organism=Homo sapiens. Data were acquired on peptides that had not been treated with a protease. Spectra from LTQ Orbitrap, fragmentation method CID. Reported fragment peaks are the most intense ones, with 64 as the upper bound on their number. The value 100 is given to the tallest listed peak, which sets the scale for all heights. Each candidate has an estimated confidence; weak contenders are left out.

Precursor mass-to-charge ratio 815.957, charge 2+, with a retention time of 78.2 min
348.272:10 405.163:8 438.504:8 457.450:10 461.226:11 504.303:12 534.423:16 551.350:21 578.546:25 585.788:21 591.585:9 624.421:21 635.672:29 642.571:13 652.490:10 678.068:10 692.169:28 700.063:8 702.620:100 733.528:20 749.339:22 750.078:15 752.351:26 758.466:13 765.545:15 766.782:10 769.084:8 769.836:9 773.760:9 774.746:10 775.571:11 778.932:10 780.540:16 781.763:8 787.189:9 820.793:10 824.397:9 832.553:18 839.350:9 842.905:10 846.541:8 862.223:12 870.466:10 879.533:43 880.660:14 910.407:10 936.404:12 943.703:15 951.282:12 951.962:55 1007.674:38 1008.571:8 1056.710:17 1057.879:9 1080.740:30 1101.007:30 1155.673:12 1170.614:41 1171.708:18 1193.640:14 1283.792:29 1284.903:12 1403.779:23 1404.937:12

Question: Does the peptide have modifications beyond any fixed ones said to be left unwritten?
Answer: No modifications to list.

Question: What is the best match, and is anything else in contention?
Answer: LNPLIKLSGAYLVDD, 99%

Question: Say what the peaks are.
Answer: {"461.226": "y4", "504.303": "b10(2+)", "551.350": "b5", "752.351": "y7", "839.350": "y8", "879.533": "b8", "1193.640": "y11", "1283.792": "b12", "1403.779": "y13"}

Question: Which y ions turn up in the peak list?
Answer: y4, y7, y8, y11 and y13.